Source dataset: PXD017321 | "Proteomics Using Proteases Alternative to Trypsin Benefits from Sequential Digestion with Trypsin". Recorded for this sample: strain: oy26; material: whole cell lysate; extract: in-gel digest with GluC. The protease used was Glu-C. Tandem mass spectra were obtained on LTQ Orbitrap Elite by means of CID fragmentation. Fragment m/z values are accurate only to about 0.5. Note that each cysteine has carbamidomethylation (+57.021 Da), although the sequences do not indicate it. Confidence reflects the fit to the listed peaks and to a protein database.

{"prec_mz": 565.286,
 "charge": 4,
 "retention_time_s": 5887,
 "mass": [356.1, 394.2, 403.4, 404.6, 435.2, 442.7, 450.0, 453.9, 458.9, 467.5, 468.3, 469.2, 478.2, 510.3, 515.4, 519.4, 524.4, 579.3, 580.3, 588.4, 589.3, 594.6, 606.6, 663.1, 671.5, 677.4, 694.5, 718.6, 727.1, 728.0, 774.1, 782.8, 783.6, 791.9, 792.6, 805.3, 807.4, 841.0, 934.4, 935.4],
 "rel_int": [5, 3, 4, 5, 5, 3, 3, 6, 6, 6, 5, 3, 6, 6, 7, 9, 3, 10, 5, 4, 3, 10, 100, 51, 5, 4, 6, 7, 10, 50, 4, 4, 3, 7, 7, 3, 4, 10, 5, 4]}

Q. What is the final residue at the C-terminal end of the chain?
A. Glutamate (E).

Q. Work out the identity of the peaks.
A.
y3 435.2
y5 694.5
y6 807.4
y8(2+) 519.4
y10(2+) 606.6
y11(2+) 663.1
y13(2+) 791.9
y15(3+) 594.6
b4 478.2
b5 579.3
b7 805.3
b8 934.4
b9(2+) 524.4
b5 13C 580.3
b8 13C 935.4

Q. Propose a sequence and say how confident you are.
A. TKTFTPEEISSMVLMKMRE - 99%

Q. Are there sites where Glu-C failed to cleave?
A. Yes: after E7 and E8 (2 in all).

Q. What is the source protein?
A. Probable heat shock protein ssa2 (ssa2, O59855), residues 109 to 127.

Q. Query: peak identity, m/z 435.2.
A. m/z 435.2, ion y3, the last 3 residues (MRE), charge 1+.

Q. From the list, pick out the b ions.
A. b4, b5, b7, b8 and b9.